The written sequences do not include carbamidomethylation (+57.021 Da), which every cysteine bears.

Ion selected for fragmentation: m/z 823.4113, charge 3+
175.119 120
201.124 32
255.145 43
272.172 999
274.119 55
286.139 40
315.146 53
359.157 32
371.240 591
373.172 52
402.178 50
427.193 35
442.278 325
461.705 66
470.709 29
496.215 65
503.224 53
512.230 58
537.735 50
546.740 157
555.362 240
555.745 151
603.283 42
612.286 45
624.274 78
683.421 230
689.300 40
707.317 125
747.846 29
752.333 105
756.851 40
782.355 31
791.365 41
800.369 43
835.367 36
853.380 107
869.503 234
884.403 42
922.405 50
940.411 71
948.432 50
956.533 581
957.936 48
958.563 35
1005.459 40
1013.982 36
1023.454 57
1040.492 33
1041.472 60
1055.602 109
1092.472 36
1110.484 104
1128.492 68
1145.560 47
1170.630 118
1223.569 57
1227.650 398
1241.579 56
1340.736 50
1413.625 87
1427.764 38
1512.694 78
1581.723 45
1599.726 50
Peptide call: ASHAEQQTSTSLGDVSWQIAVPR
ID confidence: 99%
Molecular formula: C105H166N32O37 | Calculated monoisotopic mass: 2467.2092 Da | Mass error: +1.2 ppm | Share of listed intensity explained: 91% | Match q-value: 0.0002 | Organism: Pristionchus pacificus | Residues the ladder does not order: A1-E5
Peaks accounted for:
mz,ion
272.172,y2
371.240,y3
956.533,y8
1227.650,y11
442.278,y4
555.362,y5
869.503,y7
683.421,y6
555.745,b11-H2O²⁺
707.317,b14²⁺
175.119,y1
1170.630,y10
1055.602,y9
853.380,b8
752.333,b7
1110.484,b11-H2O
1413.625,b14
1512.694,b15
624.274,b6
940.411,b9
1128.492,b11
461.705,b9-H2O²⁺
496.215,b5
512.230,b10-H2O²⁺
1023.454,b10-H2O
1223.569,b12-H2O
1241.579,b12
274.119,SW internal
315.146,WQ internal
373.172,SLGD internal
402.178,SWQ internal
948.432,b18-H2O²⁺
922.405,b9-H2O
1599.726,b16
1340.736,y12
612.286,b12-H2O²⁺
1581.723,b16-H2O
800.369,b16²⁺
255.145,y2-NH3
884.403,b17-H2O²⁺
791.365,b16-H2O²⁺
756.851,b15²⁺
1005.459,b19-NH3²⁺
286.139,LGD internal
1427.764,y13
835.367,b8-H2O
1013.982,b19²⁺
427.193,b8²⁺
1040.492,b20-H2O²⁺
201.124,SL internal
359.157,GDVS internal
470.709,b9²⁺
747.846,b15-H2O²⁺

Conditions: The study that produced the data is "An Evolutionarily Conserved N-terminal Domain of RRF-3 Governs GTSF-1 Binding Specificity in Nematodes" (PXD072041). Species in the dataset: Caenorhabditis briggsae and Pristionchus pacificus. Digest: trypsin. Note that the data were acquired on Q Exactive Plus with HCD fragmentation.